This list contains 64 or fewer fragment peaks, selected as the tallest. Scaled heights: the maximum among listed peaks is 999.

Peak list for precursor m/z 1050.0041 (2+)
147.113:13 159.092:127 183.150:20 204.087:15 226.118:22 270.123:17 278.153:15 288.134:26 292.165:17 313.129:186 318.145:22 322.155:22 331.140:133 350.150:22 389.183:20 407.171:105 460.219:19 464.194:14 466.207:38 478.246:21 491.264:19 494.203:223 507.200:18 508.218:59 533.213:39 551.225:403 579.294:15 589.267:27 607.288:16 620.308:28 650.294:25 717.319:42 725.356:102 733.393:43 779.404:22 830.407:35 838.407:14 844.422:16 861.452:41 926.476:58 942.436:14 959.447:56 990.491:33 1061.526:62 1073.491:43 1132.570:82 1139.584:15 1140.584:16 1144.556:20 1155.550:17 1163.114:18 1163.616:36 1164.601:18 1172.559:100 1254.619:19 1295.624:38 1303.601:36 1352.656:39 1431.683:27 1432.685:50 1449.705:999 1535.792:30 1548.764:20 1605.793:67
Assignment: (+43.01)-TWYGVPGYAAEQLENVMK
How sure: almost certain
Mods: carbamylation on the N-terminus | Molecular formula: C95H139N23O29S | Precursor mass error: +5.1 ppm | Bonds covered: 15 of 17 | Protein: Lysine-specific demethylase 5B (KDM5B, Q9UGL1) | Position in protein: 518-535 | Stretches of unproven order: T1-W2, N15-V16
Matched peaks:
147.113,y1+
159.092,immonium W
278.153,y2+
313.129,b2-H2O+
318.145,internal-PGY
322.155,internal-WY-CO
331.140,b2+
350.150,internal-WY
389.183,internal-PGYA
407.171,internal-WYG
460.219,internal-PGYAA
466.207,a3+
491.264,y4+
494.203,b3+
533.213,b4-H2O+
551.225,b4+
620.308,y5+
650.294,b5+
725.356,y13++
733.393,y6+
844.422,y7-NH3+
861.452,y7+
990.491,y8+
1061.526,y9+
1132.570,y10+
1295.624,y11+
1352.656,y12+
1431.683,y13-H2O+
1432.685,y13-NH3+
1449.705,y13+
1548.764,y14+
1605.793,y15+

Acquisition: Source organism: Homo sapiens. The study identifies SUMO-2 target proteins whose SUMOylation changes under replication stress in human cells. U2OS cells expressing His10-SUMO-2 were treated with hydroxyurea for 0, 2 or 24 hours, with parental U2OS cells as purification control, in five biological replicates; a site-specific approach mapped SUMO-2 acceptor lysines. Proteolysis was carried out with trypsin. Fragmentation used: HCD.